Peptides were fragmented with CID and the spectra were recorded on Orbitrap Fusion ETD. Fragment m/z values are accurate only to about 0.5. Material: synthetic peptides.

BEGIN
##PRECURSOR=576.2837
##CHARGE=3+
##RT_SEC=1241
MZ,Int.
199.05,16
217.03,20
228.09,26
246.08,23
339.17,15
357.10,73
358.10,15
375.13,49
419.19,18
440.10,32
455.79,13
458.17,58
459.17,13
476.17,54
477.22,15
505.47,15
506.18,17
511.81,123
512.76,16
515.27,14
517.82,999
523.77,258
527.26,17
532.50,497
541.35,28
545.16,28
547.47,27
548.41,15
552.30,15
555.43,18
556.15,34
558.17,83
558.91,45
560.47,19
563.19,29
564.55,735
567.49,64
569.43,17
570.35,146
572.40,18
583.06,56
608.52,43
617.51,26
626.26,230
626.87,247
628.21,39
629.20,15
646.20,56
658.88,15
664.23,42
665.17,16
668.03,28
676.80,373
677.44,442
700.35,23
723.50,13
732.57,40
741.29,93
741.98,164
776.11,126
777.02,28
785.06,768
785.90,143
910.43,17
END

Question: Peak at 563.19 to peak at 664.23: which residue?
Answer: Subtraction gives 101.04, which matches the residue mass of threonine (T) (101.05).

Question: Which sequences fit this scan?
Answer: SASETSTPEHQGGGLLR
Certainty: 99%
Competing matches: none

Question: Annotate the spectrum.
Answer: [(700.35, "y7+"), (532.50, "y10++"), (583.06, "y11++"), (676.80, "y13++"), (741.29, "y14++"), (785.06, "y15++"), (246.08, "b3+"), (375.13, "b4+"), (476.17, "b5+"), (563.19, "b6+"), (664.23, "b7+"), (776.11, "y15-H2O++"), (228.09, "b3-H2O+"), (357.10, "b4-H2O+"), (545.16, "b6-H2O+"), (646.20, "b7-H2O+"), (626.26, "y12++ or b13-H2O++"), (570.35, "precursor-H2O+++"), (358.10, "b4-H2O+ iso1"), (477.22, "b5+ iso1"), (665.17, "b7+ iso1")]

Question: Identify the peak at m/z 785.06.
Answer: The peak at m/z 785.06 belongs to y15++, i.e. the last 15 residues (SETSTPEHQGGGLLR), charge 2+.

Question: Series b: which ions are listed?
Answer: b3, b4, b5, b6 and b7.